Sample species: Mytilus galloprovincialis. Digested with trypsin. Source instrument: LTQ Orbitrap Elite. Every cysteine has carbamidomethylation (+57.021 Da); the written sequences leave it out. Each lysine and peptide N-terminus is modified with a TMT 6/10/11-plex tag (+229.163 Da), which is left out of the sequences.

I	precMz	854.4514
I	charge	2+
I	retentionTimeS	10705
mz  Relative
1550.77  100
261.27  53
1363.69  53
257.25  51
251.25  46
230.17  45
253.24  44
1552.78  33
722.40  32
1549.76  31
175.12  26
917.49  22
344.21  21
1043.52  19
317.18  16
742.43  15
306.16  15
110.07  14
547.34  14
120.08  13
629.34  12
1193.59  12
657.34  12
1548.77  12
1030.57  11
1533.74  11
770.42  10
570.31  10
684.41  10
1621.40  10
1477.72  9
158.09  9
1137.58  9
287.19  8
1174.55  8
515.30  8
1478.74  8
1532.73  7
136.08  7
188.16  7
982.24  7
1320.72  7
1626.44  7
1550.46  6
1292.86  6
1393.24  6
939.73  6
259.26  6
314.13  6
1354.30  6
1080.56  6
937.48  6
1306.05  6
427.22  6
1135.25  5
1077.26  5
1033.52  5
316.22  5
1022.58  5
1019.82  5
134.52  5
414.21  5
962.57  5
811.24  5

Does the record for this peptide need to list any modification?
No, none to report.

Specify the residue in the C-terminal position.
Arginine, i.e. R.

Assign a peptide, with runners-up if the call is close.
- GLDNIEDGMFVLR: 95%

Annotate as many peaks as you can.
175.12 [y1]; 722.40 [y6]; 1193.59 [y10]; 287.19 [b1]; 515.30 [b3]; 629.34 [b4]; 742.43 [b5]; 1043.52 [b8]; 1174.55 [b9]; 158.09 [y1-NH3]; 120.08 [immonium F]; 230.17 [tag ion]

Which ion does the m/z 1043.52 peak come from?
m/z: 1043.52 | Ion: b8 | Description: the first 8 residues (GLDNIEDG), charge 1+

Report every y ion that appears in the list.
y1, y6 and y10.

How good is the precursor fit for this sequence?
Error in ppm: +1.1 (calculated m/z 854.4505).

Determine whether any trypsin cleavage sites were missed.
Zero missed sites.